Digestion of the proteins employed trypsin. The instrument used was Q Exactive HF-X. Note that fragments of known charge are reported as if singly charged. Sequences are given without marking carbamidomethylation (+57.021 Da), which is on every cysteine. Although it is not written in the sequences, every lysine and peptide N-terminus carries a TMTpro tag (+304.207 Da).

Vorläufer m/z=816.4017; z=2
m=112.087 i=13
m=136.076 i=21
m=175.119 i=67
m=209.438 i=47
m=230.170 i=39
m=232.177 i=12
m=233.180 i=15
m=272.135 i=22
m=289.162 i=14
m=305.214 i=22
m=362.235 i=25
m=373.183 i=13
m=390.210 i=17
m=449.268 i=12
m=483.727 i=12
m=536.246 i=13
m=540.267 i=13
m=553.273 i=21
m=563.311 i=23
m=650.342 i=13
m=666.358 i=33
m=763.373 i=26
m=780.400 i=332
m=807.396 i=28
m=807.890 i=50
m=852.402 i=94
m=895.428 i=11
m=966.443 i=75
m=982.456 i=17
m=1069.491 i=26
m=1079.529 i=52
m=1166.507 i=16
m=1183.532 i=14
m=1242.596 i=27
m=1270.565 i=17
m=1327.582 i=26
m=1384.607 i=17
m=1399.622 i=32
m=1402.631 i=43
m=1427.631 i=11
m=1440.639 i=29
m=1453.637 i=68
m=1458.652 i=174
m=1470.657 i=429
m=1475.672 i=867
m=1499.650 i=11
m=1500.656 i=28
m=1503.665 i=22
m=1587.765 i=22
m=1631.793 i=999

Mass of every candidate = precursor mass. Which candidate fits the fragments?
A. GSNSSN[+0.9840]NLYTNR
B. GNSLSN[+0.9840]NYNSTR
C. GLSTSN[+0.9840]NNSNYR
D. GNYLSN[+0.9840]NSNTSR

The answer is GSNSSN[+0.9840]NLYTNR, option A. The matched b and y ions number 19 for A, 5 for B, 3 for C and 3 for D.

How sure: confident, 99%
Fragment matches:
m/z 175.119: y1
m/z 289.162: y2
m/z 390.210: y3
m/z 553.273: y4
m/z 666.358: y5
m/z 780.400: y6
m/z 895.428: y7
m/z 982.456: y8
m/z 1069.491: y9
m/z 1183.532: y10
m/z 1270.565: y11
m/z 362.235: b1
m/z 449.268: b2
m/z 563.311: b3
m/z 650.342: b4
m/z 852.402: b6
m/z 966.443: b7
m/z 1079.529: b8
m/z 1242.596: b9
m/z 272.135: y2-NH3
m/z 373.183: y3-NH3
m/z 536.246: y4-NH3
m/z 763.373: y6-NH3
m/z 1166.507: y10-NH3
m/z 807.396: precursor-H2O(2+)
m/z 807.890: precursor-NH3(2+)
m/z 1631.793: precursor
m/z 112.087: immonium R-NH3
m/z 136.076: immonium Y
m/z 305.214: intact tag